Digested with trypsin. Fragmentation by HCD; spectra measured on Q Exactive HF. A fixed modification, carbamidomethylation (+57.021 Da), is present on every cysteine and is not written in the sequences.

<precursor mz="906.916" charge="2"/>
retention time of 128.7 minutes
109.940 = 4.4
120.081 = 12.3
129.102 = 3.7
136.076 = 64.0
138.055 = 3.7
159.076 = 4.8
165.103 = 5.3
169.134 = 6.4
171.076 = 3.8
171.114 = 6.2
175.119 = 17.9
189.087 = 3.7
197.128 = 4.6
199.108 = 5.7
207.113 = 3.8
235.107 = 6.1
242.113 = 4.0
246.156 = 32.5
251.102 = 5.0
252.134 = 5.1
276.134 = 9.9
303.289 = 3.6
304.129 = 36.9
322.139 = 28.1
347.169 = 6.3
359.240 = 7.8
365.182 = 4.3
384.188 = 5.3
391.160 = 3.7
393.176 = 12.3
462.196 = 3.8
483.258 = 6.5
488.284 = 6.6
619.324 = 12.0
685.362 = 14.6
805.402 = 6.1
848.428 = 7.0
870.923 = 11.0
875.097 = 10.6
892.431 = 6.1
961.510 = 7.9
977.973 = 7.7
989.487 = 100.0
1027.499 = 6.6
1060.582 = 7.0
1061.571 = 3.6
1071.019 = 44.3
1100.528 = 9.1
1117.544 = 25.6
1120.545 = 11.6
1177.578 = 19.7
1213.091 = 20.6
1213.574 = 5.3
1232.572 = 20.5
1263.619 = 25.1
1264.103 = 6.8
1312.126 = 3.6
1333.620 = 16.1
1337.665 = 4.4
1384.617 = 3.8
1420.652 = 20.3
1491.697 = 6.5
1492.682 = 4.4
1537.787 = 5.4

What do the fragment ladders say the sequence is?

The neutral mass of the precursor (m/z 906.916, 2+) is 1811.817 Da.

We read the y series from the C-terminus, starting from water plus a proton (19.018):
y1 175.119: +156.101 = R
y2 246.156: +71.037 = A
y3 359.240: +113.084 = L/I
y4 488.284: +129.044 = E
y5 619.324: +131.040 = M
y6 805.402: +186.078 = W
y7 892.431: +87.029 = S
y8 989.487: +97.056 = P
y9 1117.544: +128.057 = Q
y10 1232.572: +115.028 = D
y11 1333.620: +101.048 = T
y12 1420.652: +87.032 = S
y13 1491.697: +71.045 = A
From the final y ion to the whole peptide (MH+): 321.13 = residues not identified by this step

In the b series, reading runs from the N-terminus and begins at a proton (1.007):
b2 159.076: +158.069 = perhaps A + S, or G + T (order unknown)
b3 322.139: +163.063 = Y
b4 393.176: +71.037 = A

These steps get as far as <158.069>YASTDQPSWMELAR, leaving the gaps open. L = Leu or Ile.

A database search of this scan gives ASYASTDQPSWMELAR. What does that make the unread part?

The gap of 158.069 is AS, calculated 158.069.
Whole peptide: calculated 1811.815 Da, measured 1811.817.

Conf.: very strong
Assigned peaks:
136.076 Imm-Y
159.076 b2
171.076 internal ST-H2O
175.119 y1
189.087 internal ST
207.113 internal YA-CO
235.107 internal YA
246.156 y2
251.102 internal SY
304.129 b3-H2O
322.139 b3
359.240 y3
365.182 a4
393.176 b4
462.196 b5-H2O
488.284 y4
619.324 y5
805.402 y6
892.431 y7
989.487 y8
1100.528 y9-NH3
1117.544 y9
1232.572 y10
1333.620 y11
1420.652 y12
1491.697 y13